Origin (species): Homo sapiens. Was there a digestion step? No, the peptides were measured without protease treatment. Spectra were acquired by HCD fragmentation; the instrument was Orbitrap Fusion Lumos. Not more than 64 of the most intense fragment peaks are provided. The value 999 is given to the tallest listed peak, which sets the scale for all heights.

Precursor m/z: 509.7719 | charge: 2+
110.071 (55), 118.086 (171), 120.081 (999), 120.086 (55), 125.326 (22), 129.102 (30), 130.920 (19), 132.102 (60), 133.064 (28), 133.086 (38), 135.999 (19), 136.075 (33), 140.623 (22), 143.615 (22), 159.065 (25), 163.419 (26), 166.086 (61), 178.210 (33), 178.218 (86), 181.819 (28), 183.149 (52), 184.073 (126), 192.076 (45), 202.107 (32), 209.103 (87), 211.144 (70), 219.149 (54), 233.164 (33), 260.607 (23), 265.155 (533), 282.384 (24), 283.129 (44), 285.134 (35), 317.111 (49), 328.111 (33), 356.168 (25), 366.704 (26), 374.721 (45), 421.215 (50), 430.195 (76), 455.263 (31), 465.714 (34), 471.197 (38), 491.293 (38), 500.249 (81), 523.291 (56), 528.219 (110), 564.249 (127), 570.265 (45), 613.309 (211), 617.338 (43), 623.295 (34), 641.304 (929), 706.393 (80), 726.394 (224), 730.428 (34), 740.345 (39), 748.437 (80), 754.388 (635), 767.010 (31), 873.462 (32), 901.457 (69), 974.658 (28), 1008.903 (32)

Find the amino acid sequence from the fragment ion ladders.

At charge 2+, a precursor m/z of 509.7719 gives a neutral mass of 1017.529 Da.

b series, N-terminal end first, starting from the mass of a proton (1.007):
b2 209.103: +208.096 = a gap that could be A + H
b3 356.168: +147.065 = F
b4 471.197: +115.029 = D
b5 528.219: +57.022 = G
b6 641.304: +113.085 = L/I
b7 754.388: +113.084 = L/I
b8 901.457: +147.069 = F
Interval from the last b ion to the full peptide (MH+ less H2O): 99.07 = V

Result: [208.096 Da]FDGLLFV, incomplete where a mass is shown. L is written for L/I.

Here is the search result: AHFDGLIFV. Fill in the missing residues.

AH accounts for the 208.096 gap (calc. 208.096).
The whole peptide comes to 1017.528 Da, against 1017.529 measured.

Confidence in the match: confident
Labelled peaks:
| m/z | ion |
|---|---|
| 110.071 | immonium H |
| 118.086 | y1 |
| 120.081 | immonium F |
| 209.103 | b2 |
| 265.155 | y2 |
| 285.134 | internal HF |
| 356.168 | b3 |
| 471.197 | b4 |
| 528.219 | b5 |
| 613.309 | a6 |
| 623.295 | b6-H2O |
| 641.304 | b6 |
| 726.394 | a7 |
| 754.388 | b7 |
| 873.462 | a8 |
| 901.457 | b8 |